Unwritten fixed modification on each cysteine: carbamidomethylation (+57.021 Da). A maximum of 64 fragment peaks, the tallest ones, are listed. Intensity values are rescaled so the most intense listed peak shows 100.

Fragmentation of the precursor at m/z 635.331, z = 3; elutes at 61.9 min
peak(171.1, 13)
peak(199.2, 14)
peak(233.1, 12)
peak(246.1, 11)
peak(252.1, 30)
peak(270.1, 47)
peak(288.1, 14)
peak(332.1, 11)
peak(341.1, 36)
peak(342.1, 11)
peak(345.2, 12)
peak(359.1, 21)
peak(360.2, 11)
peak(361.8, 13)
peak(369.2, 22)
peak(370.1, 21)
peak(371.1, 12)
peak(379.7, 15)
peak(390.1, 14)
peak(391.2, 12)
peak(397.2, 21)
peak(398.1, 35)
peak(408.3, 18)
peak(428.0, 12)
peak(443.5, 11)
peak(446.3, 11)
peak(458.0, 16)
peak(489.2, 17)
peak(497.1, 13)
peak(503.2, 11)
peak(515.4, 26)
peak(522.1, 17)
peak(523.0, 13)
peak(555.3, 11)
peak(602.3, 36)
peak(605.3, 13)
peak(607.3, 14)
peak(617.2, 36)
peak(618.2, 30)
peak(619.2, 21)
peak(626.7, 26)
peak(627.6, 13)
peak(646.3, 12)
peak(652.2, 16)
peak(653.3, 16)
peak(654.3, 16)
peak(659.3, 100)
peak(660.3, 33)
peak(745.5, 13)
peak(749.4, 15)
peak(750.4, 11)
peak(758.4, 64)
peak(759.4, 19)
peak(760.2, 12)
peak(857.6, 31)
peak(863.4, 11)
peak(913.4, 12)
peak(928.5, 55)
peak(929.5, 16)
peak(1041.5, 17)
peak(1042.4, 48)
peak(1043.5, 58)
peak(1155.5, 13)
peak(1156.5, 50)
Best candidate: [Acetyl]-ASSASSTADGVAVVGSGLIGR - 0.99
Mods: acetylation on the N-terminus; Chemical formula: C78H134N24O31; Share of listed intensity explained: 39%; Bond coverage: 9 of 20; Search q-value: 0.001; Precursor neutral mass: 1902.971 Da
Assignments: 270.1 [b3-H2O] | 288.1 [b3] | 341.1 [b4-H2O] | 345.2 [y3] | 359.1 [b4] | 379.7 [y8++] | 446.3 [b5] | 489.2 [b11++] | 515.4 [y5 or b12-H2O++] | 602.3 [y6] | 659.3 [y7] | 660.3 [y7 isotope] | 758.4 [y8] | 759.4 [y8 isotope] | 857.6 [y9] | 928.5 [y10] | 929.5 [y10 isotope]

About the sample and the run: Source organism: Sus scrofa domesticus. Sample conditions: strain: Duroc; material: seminal plasma extracellular vesicles; method: nano-LC C18, Orbitrap Fusion Lumos, positive mode, data-dependent acquisition. Proteins were proteolysed with trypsin. Fragmentation: HCD. MS2 resolution: low (0.5 m/z tolerance).